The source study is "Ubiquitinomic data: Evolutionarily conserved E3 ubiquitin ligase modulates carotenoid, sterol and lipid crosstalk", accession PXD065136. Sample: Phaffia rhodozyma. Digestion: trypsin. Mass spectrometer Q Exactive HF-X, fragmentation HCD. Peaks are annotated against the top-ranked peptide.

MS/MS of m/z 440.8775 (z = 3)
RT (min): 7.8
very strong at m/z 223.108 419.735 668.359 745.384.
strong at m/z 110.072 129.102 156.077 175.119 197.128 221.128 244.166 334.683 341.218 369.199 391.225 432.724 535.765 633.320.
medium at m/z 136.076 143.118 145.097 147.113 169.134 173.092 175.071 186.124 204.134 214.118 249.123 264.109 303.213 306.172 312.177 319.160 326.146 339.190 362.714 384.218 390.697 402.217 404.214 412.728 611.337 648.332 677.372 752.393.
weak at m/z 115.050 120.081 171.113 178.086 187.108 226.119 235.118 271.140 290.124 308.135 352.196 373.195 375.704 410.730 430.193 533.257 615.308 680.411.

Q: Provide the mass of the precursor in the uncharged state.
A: 1319.611 Da, calculated as (m/z − 1.00728) × 3.

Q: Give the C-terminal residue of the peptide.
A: Arginine (R)

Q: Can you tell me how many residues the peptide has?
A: Its length is 11 residues.

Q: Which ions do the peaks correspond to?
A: imm H at 110.072, imm Y at 136.076, y_1 at 175.119, a_2 at 223.108, y_2 at 303.213, internal STH-H2O at 308.135, internal STH at 326.146, y_6++ at 373.195, y_7-H2O++ at 432.724, y_9++ at 535.765, y_5 at 648.332, y_6 at 745.384

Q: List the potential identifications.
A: SYSTHPSEEKR
Conf.: secure, 98%

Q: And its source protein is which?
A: ATP-dependent RNA helicase (A0A0F7STW5), residues 837 to 847.

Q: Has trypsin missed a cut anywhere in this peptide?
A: 1 (after K10).

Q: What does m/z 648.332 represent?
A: m/z 648.332 is identified as y_5, representing the last 5 residues (SEEKR), charge 1+.